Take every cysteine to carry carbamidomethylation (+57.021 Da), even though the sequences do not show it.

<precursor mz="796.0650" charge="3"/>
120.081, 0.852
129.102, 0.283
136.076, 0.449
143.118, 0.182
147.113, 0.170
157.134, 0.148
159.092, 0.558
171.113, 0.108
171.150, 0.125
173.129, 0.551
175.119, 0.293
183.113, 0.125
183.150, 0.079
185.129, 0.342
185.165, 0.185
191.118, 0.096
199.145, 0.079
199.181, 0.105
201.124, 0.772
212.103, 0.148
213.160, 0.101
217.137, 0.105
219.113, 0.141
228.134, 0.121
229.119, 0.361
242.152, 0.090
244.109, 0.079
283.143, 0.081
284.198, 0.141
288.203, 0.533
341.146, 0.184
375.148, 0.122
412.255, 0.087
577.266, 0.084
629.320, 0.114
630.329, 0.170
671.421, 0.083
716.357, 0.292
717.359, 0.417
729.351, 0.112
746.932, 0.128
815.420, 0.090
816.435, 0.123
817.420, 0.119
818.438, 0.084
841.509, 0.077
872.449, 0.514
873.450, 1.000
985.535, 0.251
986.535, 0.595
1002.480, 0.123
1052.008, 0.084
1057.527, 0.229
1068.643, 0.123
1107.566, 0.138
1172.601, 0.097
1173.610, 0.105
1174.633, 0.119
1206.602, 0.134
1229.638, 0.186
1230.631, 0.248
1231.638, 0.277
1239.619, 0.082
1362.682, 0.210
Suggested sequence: IAVVGSGTMGHGIAEVAAMAGMEVK - 0.90
Formula: C101H172N28O32S3; Calculated mass: 2385.1855 Da; Precursor error: -5.1 ppm; Bond coverage: 7 of 24; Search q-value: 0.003; Neutral mass: 2385.173 Da; Residues whose order the peaks leave open: I1-A2, G5-M9, H11-I13, A14-V24
Assigned peaks: y1-18 = 129.102, y1 = 147.113, a2 = 157.134, b2 = 185.129, b3 = 284.198, b9 = 816.435, b10 = 873.450, y21^2 = 1002.480, y22^2 = 1052.008, y12 = 1206.602, b15-18 = 1362.682

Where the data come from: Recorded for this sample: organism: Metallosphaera javensis; material: whole cells; treatment: none (host monoculture). The peptides result from digestion with trypsin. Instrument used: Orbitrap Exploris 480. Fragmentation used: HCD.